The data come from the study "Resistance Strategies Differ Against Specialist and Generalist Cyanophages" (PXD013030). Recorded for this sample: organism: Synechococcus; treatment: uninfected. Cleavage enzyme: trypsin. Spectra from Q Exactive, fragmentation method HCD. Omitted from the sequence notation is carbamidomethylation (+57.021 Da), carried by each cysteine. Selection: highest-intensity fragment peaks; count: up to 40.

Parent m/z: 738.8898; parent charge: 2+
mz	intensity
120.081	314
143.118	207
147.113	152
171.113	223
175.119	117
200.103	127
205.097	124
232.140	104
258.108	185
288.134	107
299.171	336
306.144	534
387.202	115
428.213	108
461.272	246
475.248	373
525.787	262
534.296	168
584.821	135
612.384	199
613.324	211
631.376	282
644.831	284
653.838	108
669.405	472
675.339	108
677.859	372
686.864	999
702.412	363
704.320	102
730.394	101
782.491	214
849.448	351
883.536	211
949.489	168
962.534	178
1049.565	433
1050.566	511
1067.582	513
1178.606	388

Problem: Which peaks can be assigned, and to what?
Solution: 147.113 is y1; 461.272 is y4; 631.376 is y6; 702.412 is y7; 849.448 is y8; 962.534 is y9; 1049.565 is y10; 1178.606 is y11; 653.838 is y12^2; 171.113 is b2; 299.171 is b3; 428.213 is b4; 644.831 is y12-H2O^2; 143.118 is a2; 1050.566 is y10 isotope

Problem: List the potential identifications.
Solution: {"VAQESLM[Oxidation]AGLSQVK": "secure"}

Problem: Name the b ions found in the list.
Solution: b2, b3 and b4.

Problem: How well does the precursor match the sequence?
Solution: theoretical_mz=738.8900; error=-0.2 ppm.